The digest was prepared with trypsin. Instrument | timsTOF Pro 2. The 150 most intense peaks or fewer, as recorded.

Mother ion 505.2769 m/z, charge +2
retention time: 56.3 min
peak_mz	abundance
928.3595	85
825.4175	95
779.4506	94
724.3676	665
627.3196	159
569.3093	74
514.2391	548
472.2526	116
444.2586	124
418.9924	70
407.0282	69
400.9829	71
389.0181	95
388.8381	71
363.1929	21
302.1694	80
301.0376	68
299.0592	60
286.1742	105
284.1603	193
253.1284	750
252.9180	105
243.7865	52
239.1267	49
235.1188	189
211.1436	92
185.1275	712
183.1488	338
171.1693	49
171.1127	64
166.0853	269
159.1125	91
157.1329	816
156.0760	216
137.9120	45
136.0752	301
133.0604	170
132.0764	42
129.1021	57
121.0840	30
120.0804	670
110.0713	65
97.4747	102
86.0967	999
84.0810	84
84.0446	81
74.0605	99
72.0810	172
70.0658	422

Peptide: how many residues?
Number of residues: 10.

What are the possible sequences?
AITPLGGFPH - confident, 99%

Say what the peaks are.
immonium P at 70.0658 | immonium T at 74.0605 | immonium L/I at 86.0967 | immonium H at 110.0713 | immonium F at 120.0804 | immonium F M+1 at 121.0840 | y1+ at 156.0760 | a2+ at 157.1329 | LG internal at 171.1127 | PL-CO internal at 183.1488 | b2+ at 185.1275 | PL internal at 211.1436 | y2-H2O+ at 235.1188 | y2+ at 253.1284 | b3+ at 286.1742 | PLGGF internal at 472.2526 | y5+ at 514.2391 | PLGGFP internal at 569.3093 | y6+ at 627.3196 | y7+ at 724.3676 | y8+ at 825.4175

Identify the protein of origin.
60S ribosomal protein L3 (GSPATT00002362001, A0DGR6), residues 303 to 312 (shared; other genes: 2).

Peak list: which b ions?
b2 and b3.